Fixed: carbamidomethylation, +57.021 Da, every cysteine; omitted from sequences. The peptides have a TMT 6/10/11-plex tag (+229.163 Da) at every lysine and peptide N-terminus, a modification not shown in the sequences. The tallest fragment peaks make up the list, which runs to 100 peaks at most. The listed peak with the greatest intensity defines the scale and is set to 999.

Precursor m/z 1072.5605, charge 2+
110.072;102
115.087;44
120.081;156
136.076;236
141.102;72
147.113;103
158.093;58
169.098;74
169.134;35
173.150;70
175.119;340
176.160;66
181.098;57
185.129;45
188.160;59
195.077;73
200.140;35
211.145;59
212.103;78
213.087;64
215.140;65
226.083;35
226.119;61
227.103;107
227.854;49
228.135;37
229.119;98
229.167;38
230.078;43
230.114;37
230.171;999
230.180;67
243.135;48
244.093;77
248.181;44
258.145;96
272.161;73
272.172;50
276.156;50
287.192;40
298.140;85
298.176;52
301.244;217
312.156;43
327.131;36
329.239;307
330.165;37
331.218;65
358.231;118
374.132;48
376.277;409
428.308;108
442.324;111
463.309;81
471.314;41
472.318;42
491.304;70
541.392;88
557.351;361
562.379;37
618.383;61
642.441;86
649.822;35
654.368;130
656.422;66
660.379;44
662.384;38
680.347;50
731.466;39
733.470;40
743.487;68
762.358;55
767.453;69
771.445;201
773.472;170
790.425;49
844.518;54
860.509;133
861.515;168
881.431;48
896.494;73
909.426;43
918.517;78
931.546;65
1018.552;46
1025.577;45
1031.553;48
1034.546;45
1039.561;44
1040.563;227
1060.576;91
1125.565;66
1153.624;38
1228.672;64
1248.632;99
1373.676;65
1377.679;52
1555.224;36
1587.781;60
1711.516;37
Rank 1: VIDVDFTGGDEIYDK - high
Theoretical neutral mass: 2143.1091 Da; Error: -1.2 ppm; Matched intensity: 42%; Bonds covered: 12 of 14; Protein match: RH59310p (spidey, Q9W3N1); Position in protein: 106-120; Order not fixed by the main ion series: G8-D10
Ion assignments:
120.08: imm F
136.08: imm Y
230.08: int GGD
230.17: whole tag
301.24: a1
329.24: b1
376.28: y1
442.32: b2
491.30: y2
557.35: b3
654.37: y3
656.42: b4
767.45: y4
771.45: b5
896.49: y5
918.52: b6
1125.57: y8
1248.63: b10
1373.68: y10
1377.68: b11
1587.78: y12

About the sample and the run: Source organism: Drosophila melanogaster. Digestion was done with trypsin. Fragmentation | HCD.